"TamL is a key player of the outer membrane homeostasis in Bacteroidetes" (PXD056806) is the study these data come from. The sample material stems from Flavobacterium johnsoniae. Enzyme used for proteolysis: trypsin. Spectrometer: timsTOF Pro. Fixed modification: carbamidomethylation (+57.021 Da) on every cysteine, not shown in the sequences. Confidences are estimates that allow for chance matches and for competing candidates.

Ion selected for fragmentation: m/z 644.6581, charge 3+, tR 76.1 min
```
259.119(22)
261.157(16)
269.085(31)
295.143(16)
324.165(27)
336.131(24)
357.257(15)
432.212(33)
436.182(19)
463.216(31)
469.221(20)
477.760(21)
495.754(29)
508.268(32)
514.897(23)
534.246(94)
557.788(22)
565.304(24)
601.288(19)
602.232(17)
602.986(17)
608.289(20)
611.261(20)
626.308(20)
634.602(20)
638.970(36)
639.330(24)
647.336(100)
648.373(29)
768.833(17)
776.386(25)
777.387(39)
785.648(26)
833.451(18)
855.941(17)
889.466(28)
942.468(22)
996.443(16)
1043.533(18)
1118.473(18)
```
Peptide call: YKGLEFFGTIELASGGDK
Certainty: very likely, 90%
Theoretical neutral mass: 1930.9676 Da; Error: -7.8 ppm; Bond coverage: 6 of 17; Protein: Porin (SAMN05444388_101124, A0A1M5FVJ1)
What each peak is: y7 647.336 | y6 534.246 | y5 463.216 | y10(2+) 495.754 | y9 889.466 | y8 776.386 | y6-NH3(2+) 259.119 | b8 942.468 | b9 1043.533